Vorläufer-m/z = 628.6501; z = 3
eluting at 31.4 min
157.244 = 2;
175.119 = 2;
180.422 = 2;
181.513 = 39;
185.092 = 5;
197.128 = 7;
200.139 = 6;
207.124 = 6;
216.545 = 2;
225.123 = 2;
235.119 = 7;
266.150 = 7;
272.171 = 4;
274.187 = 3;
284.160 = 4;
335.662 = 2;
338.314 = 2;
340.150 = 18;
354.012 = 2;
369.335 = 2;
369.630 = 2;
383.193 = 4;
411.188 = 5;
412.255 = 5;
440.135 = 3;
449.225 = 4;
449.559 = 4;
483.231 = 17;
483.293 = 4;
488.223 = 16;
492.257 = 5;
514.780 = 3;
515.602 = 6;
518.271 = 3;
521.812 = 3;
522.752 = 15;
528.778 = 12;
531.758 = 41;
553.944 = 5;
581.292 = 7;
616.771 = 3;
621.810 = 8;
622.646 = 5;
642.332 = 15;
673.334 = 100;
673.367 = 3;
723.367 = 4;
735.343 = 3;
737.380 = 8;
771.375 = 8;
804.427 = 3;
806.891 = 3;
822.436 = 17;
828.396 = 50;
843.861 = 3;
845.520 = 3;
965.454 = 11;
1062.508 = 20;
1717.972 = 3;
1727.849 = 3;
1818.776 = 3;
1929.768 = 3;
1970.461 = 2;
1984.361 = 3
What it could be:
* (pyro)-QIDAKPSVPHGEGGQQPR (prob. 99%)
Molecular formula: C80H126N26O27 | Calculated monoisotopic mass: 1882.9286 Da | Mass error: -0.1 ppm | Explained intensity: 77% | Protein: RRM domain-containing protein (CHLRE_12g560300v5, A0A2K3D5I3) | Position in protein: 83-100 | Taxon: Chlamydomonas reinhardtii | Neutral mass: 1882.928 Da | Order not fixed by the main ion series: Q1-I2, P6-S7, G13-Q16
Assigned peaks: 175.119 y1; 185.092 int(PS); 197.128 a2; 200.139 int(AK); 207.124 int(PH-CO); 225.123 b2; 235.119 int(PH); 266.150 int(PSV-H2O); 272.171 y2; 284.160 int(PSV); 340.150 b3; 383.193 a4; 411.188 b4; 412.255 int(KPSV); 483.231 y9^2; 515.602 y15^3; 518.271 int(PSVPH); 522.752 y10-H2O^2; 528.778 b10^2; 531.758 y10^2; 553.944 y16^3; 581.292 y11^2; 621.810 b12^2; 622.646 prec-H2O^3; 642.332 y6; 673.334 y13^2; 723.367 b7; 737.380 y14^2; 771.375 y7; 804.427 b8-H2O; 806.891 b16^2; 822.436 b8; 828.396 y8; 965.454 y9; 1062.508 y10

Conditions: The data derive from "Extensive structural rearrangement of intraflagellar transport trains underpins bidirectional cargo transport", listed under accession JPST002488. The material is from Chlamydomonas reinhardtii. Experimental condition: strain: CC-4422 (dhc1b-3, mt+); genotype: dhc1b-3 temperature-sensitive dynein-2 heavy chain mutant; material: cilia; treatment: 34 °C for 10 hours, in situ DSSO cross-linking; medium: Tris-acetate-phosphate (TAP); extract: DSSO cross-linked peptides, size exclusion chromatography fraction; fraction: SEC B12. The peptides come from proteins digested with trypsin. The data come from Orbitrap Eclipse.